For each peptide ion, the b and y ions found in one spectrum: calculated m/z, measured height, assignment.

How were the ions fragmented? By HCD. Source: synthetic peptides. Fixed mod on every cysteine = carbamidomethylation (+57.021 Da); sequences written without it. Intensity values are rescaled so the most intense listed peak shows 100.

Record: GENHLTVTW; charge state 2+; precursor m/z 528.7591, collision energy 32
{205.0972, 100} <y1>
{306.1448, 52} <y2>
{426.7141, 6} <b8++>
{438.1732, 24} <b4>
{551.2573, 35} <b5>
{652.3049, 41} <b6>
{751.3734, 27} <b7>
{852.4210, 21} <b8>

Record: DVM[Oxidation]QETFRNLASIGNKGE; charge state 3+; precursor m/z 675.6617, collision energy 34
{148.0604, 62} <y1>
{205.0819, 14} <y2>
{215.1026, 81} <b2>
{309.1663, 6} <y6++>
{333.1768, 74} <y3>
{362.1380, 58} <b3>
{447.2198, 23} <y4>
{490.1966, 8} <b4>
{504.2412, 100} <y5>
{512.2318, 12} <b8++>
{569.2533, 20} <b9++>
{579.8149, 13} <y11++>
{617.3253, 29} <y6>
{619.2392, 6} <b5>
{625.7953, 10} <b10++>
{653.3491, 10} <y12++>
{661.3139, 3} <b11++>
{703.8730, 24} <y13++>
{704.3574, 89} <y7>
{768.3943, 17} <y14++>
{775.3945, 33} <y8>
{832.4235, 23} <y15++>
{888.4785, 5} <y9>
{905.9412, 7} <y16++>
{1137.4994, 10} <b9>

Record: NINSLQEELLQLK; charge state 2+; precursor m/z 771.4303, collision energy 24
{147.1128, 14} <y1>
{228.1343, 69} <b2>
{260.1969, 24} <y2>
{342.1772, 16} <b3>
{388.2554, 28} <y3>
{429.2092, 20} <b4>
{500.7873, 1} <y8++>
{501.3395, 21} <y4>
{542.2933, 9} <b5>
{557.3293, 3} <y9++>
{600.8453, 2} <y10++>
{614.4236, 14} <y5>
{657.8668, 19} <y11++>
{670.3519, 6} <b6>
{714.4089, 6} <y12++>
{743.4662, 18} <y6>
{799.3945, 4} <b7>
{872.5088, 42} <y7>
{928.4371, 5} <b8>
{1000.5673, 64} <y8>
{1041.5211, 7} <b9>
{1113.6514, 28} <y9>
{1154.6052, 6} <b10>
{1200.6835, 36} <y10>
{1282.6637, 5} <b11>
{1314.7263, 100} <y11>
{1395.7478, 5} <b12>

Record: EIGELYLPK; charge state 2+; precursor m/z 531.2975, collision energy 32
{147.1128, 13} <y1>
{243.1339, 13} <b2>
{244.1656, 100} <y2>
{300.1554, 18} <b3>
{357.2496, 23} <y3>
{410.2342, 1} <y7++>
{429.1980, 1} <b4>
{520.3130, 21} <y4>
{542.2820, 1} <b5>
{633.3970, 35} <y5>
{705.3454, 7} <b6>
{762.4396, 5} <y6>
{819.4611, 62} <y7>
{932.5452, 1} <y8>

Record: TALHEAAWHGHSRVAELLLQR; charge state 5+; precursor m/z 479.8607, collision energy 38
{173.0921, 25} <b2>
{175.1190, 70} <y1>
{208.6344, 3} <y3++>
{303.1775, 59} <y2>
{416.2616, 100} <y3>
{423.2350, 9} <b4>
{460.2686, 4} <y12+++>
{505.9549, 17} <y13+++>
{518.5955, 4} <b14+++>
{529.3456, 23} <y4>
{537.7594, 2} <b10++>
{542.2745, 6} <b15+++>
{552.2776, 9} <b5>
{585.2888, 12} <b16+++>
{592.8591, 11} <y10++>
{615.3395, 5} <y16+++>
{623.3148, 6} <b6>
{642.4297, 9} <y5>
{661.3886, 18} <y11++>
{689.8993, 64} <y12++>
{694.3519, 8} <b7>
{704.0400, 5} <y18+++>
{758.4288, 27} <y13++>
{771.4723, 3} <y6>
{777.3896, 3} <b14++>
{812.9082, 3} <b15++>
{842.5094, 4} <y7>
{851.4684, 10} <y14++>
{877.4295, 6} <b16++>
{880.4312, 2} <b8>
{886.9870, 6} <y15++>
{922.5056, 6} <y16++>
{941.5778, 3} <y8>
{987.0269, 5} <y17++>

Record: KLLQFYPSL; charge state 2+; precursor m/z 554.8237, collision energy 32
{132.1019, 25} <y1>
{219.1339, 18} <y2>
{242.1863, 3} <b2>
{316.1867, 100} <y3>
{355.2704, 7} <b3>
{479.2500, 12} <y4>
{483.3289, 11} <b4>
{630.3973, 36} <b5>
{793.4607, 61} <b6>
{977.5455, 13} <b8>

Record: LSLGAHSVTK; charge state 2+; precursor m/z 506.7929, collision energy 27
{147.1128, 16} <y1>
{201.1234, 40} <b2>
{248.1605, 12} <y2>
{321.6821, 3} <y6++>
{347.2289, 2} <y3>
{350.1928, 18} <y7++>
{371.2289, 2} <b4>
{406.7349, 100} <y8++>
{434.2609, 13} <y4>
{442.2660, 2} <b5>
{450.2509, 86} <y9++>
{571.3198, 23} <y5>
{579.3250, 3} <b6>
{642.3569, 17} <y6>
{666.3569, 8} <b7>
{699.3784, 100} <y7>
{765.4254, 7} <b8>
{812.4625, 58} <y8>
{866.4730, 7} <b9>
{899.4945, 41} <y9>

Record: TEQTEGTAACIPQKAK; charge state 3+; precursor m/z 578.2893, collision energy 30
{147.1128, 34} <y1>
{218.1499, 11} <y2>
{231.0975, 64} <b2>
{286.1818, 15} <y5++>
{346.2449, 9} <y3>
{359.1561, 16} <b3>
{458.2577, 15} <y8++>
{493.7762, 10} <y9++>
{544.3000, 13} <y10++>
{571.3562, 100} <y5>
{572.8108, 45} <y11++>
{637.3321, 23} <y12++>
{684.4403, 11} <y6>
{687.8559, 97} <y13++>
{751.8852, 56} <y14++>
{816.4065, 9} <y15++>
{844.4709, 25} <y7>
{915.5081, 18} <y8>
{986.5452, 15} <y9>

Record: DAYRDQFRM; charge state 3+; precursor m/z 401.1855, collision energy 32
{150.0583, 31} <y1>
{187.0713, 8} <b2>
{306.1594, 15} <y2>
{426.7109, 19} <y6++>
{453.2278, 24} <y3>
{506.2358, 7} <b4>
{508.2426, 100} <y7++>
{543.7611, 23} <y8++>
{581.2864, 15} <y4>
{696.3134, 19} <y5>